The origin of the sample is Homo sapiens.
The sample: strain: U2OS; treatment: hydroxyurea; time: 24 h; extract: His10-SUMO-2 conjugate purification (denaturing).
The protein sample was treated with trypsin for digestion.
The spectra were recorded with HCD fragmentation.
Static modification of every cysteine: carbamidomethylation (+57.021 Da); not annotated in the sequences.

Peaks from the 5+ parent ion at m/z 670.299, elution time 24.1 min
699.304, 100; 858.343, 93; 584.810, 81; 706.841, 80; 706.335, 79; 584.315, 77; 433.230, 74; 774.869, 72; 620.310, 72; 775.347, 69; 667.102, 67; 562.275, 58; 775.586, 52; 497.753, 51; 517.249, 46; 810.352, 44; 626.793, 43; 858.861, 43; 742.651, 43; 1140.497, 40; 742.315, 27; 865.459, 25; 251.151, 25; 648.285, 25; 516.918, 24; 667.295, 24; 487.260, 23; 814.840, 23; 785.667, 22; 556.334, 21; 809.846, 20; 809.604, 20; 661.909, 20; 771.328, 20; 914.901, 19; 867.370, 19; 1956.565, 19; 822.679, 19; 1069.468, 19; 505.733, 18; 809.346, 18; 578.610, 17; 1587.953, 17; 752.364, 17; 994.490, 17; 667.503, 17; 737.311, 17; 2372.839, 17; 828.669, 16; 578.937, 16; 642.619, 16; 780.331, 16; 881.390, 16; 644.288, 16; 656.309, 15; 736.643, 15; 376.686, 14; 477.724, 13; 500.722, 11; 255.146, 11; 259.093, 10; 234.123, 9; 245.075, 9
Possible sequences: {"LHRIETDEEESCDNAHGDANQPARDSQPR": "strong"}
Chemical formula: C132H207N47O54S
Theoretical neutral mass: 3346.4617 Da
Share of listed intensity explained: 41%
Backbone bonds with an ion: 10 of 28
Species: Homo sapiens
Observed mass: 3346.459 Da
Ions assigned:
251.151 b2
255.146 y2-NH3
433.230 b7 2+
487.260 y4
497.753 b8 2+
516.918 y14 3+
562.275 b9 2+
578.610 y16 3+
620.310 y11 2+
626.793 b10 2+
699.304 y19 3+
706.335 y13 2+
706.841 y13 2+ isotope
742.315 y20 3+
742.651 y20 3+ isotope
774.869 y14 2+
865.459 b7
994.490 b8